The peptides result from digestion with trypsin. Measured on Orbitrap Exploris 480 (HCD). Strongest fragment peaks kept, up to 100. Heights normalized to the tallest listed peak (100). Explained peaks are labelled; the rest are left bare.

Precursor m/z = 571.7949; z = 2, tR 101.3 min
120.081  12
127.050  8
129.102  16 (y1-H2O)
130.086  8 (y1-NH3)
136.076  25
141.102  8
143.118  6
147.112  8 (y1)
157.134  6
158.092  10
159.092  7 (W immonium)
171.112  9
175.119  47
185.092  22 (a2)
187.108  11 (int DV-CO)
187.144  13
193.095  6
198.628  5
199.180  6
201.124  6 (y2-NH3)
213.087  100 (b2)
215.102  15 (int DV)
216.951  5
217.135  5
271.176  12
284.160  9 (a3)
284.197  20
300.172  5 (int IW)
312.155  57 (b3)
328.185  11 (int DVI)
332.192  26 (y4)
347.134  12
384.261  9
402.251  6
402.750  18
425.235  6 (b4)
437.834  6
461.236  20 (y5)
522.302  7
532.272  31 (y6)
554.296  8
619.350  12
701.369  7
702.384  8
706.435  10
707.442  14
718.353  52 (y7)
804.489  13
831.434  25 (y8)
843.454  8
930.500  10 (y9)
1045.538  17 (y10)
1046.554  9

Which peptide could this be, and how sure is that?
1. PDVIWAEGGAK (near certain)